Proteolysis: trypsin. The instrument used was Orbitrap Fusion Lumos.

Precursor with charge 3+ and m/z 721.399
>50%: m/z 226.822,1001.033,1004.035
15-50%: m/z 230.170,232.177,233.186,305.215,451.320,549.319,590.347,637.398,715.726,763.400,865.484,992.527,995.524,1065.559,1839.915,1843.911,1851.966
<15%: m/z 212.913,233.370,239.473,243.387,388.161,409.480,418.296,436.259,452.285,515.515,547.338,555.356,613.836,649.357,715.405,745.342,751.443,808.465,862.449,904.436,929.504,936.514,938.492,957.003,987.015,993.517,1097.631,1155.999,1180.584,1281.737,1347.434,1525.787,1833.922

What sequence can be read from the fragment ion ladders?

With m/z 721.399 and charge 3+, the precursor has a neutral mass of 2161.175 Da.

y fragments, read from the C-terminus, starting with one water and one proton (19.018):
y1 451.320: +432.302 = K(+304.21)
y2 637.398: +186.078 = W
y3 751.443: +114.045 = N
y4 808.465: +57.022 = G
y5 865.484: +57.019 = G
y6 936.514: +71.030 = A
y7 1065.559: +129.045 = E
y8 1180.584: +115.025 = D
Difference between MH+ and the last y ion: 981.60 = a stretch that the mass alone does not identify

b-ion ladder, read starting at the N-terminus, from a single proton (1.007):
b1 436.259: +435.252 = M with the terminal +304.21
b? 1097.631: +661.372 = a stretch that the mass alone does not identify
b? 1525.787: +428.156 = a stretch that the mass alone does not identify
Final b -> MH+ less water: 618.38 = possibly K(+304.21) + W (order not shown)

b 436.259 plus y 1180.584 differs from the neutral mass plus two protons by 546.35 = possibly K(+304.21) + N (order not shown)

What the steps support is [TMTpro]-M[gap 546.35]DEAGGNWK[TMTpro]; they leave the rest open.

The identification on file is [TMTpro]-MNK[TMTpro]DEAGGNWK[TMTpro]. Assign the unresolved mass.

546.35 = NK[TMTpro] (calculated 546.345)
Peptide mass: 2161.177 Da (calculated).

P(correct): 0.99
Fragment assignments:
* 451.32 = y1+
* 637.40 = y2+
* 751.44 = y3+
* 808.47 = y4+
* 865.48 = y5+
* 936.51 = y6+
* 1065.56 = y7+
* 1180.58 = y8+
* 436.26 = b1+
* 1097.63 = b4+
* 549.32 = b4++
* 613.84 = b5++
* 649.36 = b6++
* 1525.79 = b9+
* 763.40 = b9++
* 715.41 = precursor-H2O+++
* 715.73 = precursor-NH3+++
* 305.22 = whole tag